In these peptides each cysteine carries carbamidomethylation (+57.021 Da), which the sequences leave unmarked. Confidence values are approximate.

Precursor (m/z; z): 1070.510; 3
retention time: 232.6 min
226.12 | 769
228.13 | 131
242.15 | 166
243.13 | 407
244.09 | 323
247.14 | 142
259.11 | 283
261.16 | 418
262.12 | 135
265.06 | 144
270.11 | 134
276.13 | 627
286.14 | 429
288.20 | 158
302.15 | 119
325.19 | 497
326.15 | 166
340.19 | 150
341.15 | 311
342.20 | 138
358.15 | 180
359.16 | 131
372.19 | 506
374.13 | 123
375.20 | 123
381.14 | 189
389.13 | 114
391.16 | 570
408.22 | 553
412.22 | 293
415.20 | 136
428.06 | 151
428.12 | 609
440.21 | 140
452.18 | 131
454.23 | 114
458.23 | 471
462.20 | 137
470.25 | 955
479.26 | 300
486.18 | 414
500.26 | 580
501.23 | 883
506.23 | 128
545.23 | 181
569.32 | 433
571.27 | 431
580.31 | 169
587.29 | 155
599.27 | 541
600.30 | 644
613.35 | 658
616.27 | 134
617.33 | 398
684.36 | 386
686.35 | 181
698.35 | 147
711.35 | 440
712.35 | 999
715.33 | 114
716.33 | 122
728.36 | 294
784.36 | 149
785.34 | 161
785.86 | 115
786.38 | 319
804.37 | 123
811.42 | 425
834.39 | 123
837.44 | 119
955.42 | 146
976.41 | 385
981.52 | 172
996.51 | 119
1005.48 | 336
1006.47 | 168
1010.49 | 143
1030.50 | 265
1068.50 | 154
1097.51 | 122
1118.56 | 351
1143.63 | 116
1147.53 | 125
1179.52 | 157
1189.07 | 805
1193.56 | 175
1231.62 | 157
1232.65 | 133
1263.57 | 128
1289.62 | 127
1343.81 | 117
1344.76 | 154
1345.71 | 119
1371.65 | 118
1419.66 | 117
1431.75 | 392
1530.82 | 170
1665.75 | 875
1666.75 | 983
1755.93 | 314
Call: FQDATAVVPPMCLLPNSHYEQ(deam)VMTAFGGK (confidence 0.70); else FQDATAVVPPMCLLPNSHYEQVMTAFGGK via the M+1 peak (confidence 0.15); else FQDATAVVPPMCLLPN(deam)SHYEQVMTAFGGK (confidence 0.05)
Taxon: Homo sapiens | Neutral mass: 3208.508 Da
Peaks accounted for (first sequence): b2-NH3 259.11; y3 261.16; b2 276.13; b3-NH3 374.13; b3 391.16; y4 408.22; b4 462.20; y5 479.26; b5-H2O 545.23; y6 580.31; b6-H2O 616.27; y7 711.35; b7-H2O 715.33; y10 1068.50; y15 1666.75

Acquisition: This sample is of Homo sapiens origin. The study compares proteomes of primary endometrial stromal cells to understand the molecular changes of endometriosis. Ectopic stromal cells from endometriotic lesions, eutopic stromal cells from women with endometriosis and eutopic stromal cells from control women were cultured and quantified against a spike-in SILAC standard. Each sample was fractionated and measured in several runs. Recorded for this sample: material: eutopic endometrial stromal cells; method: SILAC spike-in standard, Q Exactive LC-MS/MS. Enzyme used for proteolysis: trypsin. Fragmentation type: HCD.